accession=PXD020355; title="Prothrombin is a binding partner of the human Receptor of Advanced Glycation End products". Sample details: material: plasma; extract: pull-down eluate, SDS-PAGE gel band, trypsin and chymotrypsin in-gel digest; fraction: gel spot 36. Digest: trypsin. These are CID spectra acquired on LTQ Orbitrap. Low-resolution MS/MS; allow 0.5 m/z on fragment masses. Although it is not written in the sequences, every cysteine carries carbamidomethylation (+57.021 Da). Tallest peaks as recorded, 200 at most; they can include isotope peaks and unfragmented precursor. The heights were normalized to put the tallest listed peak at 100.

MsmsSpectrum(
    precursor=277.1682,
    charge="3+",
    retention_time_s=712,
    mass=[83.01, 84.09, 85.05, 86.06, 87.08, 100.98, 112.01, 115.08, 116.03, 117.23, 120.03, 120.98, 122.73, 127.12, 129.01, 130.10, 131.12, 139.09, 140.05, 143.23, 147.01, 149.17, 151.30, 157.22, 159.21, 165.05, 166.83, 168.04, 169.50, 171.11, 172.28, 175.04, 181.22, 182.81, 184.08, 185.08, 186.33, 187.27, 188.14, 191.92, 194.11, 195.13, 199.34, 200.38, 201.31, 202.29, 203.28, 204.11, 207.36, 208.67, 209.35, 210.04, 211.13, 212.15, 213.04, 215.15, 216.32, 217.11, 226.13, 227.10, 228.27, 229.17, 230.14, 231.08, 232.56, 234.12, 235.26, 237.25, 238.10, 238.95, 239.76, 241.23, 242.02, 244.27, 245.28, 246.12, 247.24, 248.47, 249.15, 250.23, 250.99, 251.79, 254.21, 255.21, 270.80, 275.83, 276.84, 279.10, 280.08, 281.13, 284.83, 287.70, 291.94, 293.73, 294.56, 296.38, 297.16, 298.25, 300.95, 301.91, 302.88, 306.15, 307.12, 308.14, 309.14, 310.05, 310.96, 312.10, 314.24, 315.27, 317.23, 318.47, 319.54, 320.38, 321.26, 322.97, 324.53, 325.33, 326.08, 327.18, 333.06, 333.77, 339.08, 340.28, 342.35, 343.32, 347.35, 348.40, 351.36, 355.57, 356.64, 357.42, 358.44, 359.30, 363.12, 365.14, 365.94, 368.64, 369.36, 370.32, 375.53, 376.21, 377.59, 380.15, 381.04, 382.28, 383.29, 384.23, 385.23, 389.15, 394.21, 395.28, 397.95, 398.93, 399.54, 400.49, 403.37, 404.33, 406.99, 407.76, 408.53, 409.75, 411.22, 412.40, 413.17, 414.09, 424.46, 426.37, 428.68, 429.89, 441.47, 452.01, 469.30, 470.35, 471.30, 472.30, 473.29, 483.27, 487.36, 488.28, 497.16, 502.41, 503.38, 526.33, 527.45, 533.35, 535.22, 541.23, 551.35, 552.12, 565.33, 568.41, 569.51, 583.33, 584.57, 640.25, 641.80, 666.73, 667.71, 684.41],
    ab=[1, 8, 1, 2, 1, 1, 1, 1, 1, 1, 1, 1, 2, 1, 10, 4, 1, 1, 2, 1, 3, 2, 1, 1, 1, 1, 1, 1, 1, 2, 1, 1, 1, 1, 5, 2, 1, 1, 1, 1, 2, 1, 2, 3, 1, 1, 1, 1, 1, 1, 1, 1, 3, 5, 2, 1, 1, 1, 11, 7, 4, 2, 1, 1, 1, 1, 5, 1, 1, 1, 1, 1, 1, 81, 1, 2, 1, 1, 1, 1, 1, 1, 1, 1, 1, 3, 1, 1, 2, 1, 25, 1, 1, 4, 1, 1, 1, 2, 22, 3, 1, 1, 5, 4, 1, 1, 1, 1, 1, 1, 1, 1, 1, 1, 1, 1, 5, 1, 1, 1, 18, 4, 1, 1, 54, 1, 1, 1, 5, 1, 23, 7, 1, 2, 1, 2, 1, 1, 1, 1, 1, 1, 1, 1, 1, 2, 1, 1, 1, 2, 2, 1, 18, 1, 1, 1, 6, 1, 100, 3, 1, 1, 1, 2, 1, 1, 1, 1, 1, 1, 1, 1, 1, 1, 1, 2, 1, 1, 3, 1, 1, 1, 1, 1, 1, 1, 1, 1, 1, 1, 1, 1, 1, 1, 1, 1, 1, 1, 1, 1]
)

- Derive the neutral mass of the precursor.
  828.483 Da, i.e. (m/z − 1.00728) × 3.

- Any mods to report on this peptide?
  No reportable modification.

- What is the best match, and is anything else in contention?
  QTISRPK
Match confidence: 0.99

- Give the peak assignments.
  imm(L/I) (86.06), y1-H2O (129.01), y1 (147.01), b2-H2O (212.15), y2-H2O (226.13), y2 or y4²⁺ (244.27), b5-H2O²⁺ (284.83), b5²⁺ (293.73), y5²⁺ (300.95), b6-H2O²⁺ (333.06), b6²⁺ (342.35), y6²⁺ (351.36), y4 (487.36), y4 M+1 (488.28)

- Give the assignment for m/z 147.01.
  For m/z 147.01, the assignment is y1: the last residue (K), charge 1+.

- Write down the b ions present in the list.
  b5 and b6.